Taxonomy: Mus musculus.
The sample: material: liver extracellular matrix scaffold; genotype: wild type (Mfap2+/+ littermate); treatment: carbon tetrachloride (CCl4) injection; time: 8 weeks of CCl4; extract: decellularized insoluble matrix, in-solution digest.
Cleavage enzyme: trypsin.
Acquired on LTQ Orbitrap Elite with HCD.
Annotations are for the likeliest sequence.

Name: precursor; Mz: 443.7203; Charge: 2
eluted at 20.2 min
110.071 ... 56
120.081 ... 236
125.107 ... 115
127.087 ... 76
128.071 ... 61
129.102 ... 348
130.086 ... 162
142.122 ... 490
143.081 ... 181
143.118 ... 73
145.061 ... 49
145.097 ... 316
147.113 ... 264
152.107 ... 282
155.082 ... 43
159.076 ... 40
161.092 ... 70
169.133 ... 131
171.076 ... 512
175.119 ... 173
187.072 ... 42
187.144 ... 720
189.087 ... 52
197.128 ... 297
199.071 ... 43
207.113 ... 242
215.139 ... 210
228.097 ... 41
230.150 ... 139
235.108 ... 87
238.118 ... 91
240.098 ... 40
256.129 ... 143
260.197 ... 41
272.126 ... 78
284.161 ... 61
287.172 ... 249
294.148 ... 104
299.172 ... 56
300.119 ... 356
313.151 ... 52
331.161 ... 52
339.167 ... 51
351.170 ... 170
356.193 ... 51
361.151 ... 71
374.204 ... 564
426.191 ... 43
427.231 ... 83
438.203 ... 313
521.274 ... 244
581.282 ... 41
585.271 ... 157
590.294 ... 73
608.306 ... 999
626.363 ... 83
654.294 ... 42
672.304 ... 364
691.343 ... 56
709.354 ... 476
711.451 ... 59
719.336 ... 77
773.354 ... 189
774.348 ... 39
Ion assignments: y1 = 147.113; y2 = 294.148; y3 = 351.170; y4 = 438.203; y5 = 585.271; y6 = 672.304; y7 = 773.354; b2 = 215.139; y1-H2O = 129.102; y1-NH3 = 130.086; y2-CH4SO = 230.150; y3-CH4SO = 287.172; y4-CH4SO = 374.204; y5-CH4SO = 521.274; y6-CH4SO = 608.306; y6-H2O = 654.294; y7-CH4SO = 709.354; b2-H2O = 197.128; b3-H2O = 284.161; a2 = 187.144; immonium F = 120.081
First choice: LTSFSGM(ox)K [99%]
Modifications: oxidation on M7; Molecular formula: C38H63N9O13S; Monoisotopic mass: 885.4266 Da; Explained intensity: 57%; Backbone bonds with an ion: 7 of 7; From protein: Selenide, water dikinase 2 (Sephs2, P97364); Position in protein: 54-61; Taxon: Mus musculus; Measured neutral mass: 885.426 Da; Order not fixed by the main ion series: none